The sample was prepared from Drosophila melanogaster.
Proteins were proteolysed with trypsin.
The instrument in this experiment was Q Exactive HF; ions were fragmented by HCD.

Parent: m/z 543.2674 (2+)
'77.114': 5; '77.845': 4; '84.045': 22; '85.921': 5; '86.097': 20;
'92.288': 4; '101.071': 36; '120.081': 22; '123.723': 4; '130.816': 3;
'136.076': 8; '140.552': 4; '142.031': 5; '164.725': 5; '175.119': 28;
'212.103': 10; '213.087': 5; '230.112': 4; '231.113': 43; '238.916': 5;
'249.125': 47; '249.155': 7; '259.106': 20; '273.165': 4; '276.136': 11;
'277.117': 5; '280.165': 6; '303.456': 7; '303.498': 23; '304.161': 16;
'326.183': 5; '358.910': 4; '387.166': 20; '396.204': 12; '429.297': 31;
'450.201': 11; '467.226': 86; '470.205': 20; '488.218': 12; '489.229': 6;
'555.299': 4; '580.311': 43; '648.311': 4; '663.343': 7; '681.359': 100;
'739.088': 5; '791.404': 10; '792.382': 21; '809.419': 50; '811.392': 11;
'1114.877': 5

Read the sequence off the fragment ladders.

The precursor is at m/z 543.2674, its charge is 2+, and its neutral mass is 1084.520 Da.

The y series is read from the C-terminus and starts from water plus a proton (19.018):
y1 175.119: +156.101 = R
y2 304.161: +129.042 = E
y3 467.226: +163.065 = Y
y4 580.311: +113.085 = L/I
y5 681.359: +101.048 = T
y6 809.419: +128.060 = Q
Last y ion to MH+: 276.11 = perhaps E + F (order unknown)

Reading, N- to C-terminus: [gap 276.11]QTLYER (unresolved stretches are given as masses). L stands for leucine or isoleucine, which have the same mass.

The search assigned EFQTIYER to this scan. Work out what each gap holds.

- EF: calculated 276.111, observed 276.11
Peptide mass: 1084.519 Da (calculated).

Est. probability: 99%
Marked peaks: 681.36 (y5) | 467.23 (y3) | 809.42 (y6) | 249.13 (a2) | 580.31 (y4) | 101.07 (immonium Q) | 175.12 (y1) | 120.08 (immonium F) | 84.05 (immonium E-H2O) | 387.17 (b3-H2O) | 259.11 (b2-H2O) | 86.10 (immonium L/I) | 304.16 (y2) | 488.22 (b4-H2O) | 396.20 (y6-H2O^2+) | 276.14 (int(FQ)) | 450.20 (y3-NH3) | 791.40 (y6-H2O) | 136.08 (immonium Y) | 663.34 (y5-H2O) | 277.12 (b2)